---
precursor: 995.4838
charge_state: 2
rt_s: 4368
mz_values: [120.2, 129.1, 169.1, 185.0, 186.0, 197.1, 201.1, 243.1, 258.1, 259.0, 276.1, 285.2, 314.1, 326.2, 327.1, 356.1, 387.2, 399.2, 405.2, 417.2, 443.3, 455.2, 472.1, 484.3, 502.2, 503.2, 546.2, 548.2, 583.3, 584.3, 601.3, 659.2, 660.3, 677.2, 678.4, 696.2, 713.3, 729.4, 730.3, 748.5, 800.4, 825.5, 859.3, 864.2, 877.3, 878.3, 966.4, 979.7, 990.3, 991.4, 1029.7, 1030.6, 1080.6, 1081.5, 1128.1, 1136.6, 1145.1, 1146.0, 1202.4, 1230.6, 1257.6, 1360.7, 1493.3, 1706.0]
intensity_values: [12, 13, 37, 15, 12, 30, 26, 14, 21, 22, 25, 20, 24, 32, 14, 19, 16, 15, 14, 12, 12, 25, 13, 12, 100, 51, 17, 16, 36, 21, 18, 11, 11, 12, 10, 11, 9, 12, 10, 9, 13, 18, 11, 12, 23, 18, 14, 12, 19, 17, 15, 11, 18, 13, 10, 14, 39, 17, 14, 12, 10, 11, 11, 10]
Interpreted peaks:
169.1: b2-17
258.1: y2-18
259.0: y2-17
276.1: y2
285.2: b3
387.2: y3-18
405.2: y3
966.4: y8
1230.6: y10
1706.0: y14
Peptide call: NAVSMQETYTAYLIETR
Reliability: 90%
Also possible: none in contention
Modifications: none; Mass error: +0.9 ppm; Intensity explained: 16%; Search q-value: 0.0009

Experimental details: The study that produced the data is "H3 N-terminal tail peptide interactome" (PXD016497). Taxonomy: Xenopus laevis. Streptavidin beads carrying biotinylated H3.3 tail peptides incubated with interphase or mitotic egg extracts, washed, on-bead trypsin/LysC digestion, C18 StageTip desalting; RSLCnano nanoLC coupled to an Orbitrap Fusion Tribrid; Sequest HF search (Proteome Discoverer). Experimental condition: material: egg extract; extract: biotinylated H3.3 N-terminal tail peptide pull-down, streptavidin beads. Protease used: trypsin. Precursor fragmentation: HCD. Expect fragment mass errors of up to 0.5 m/z.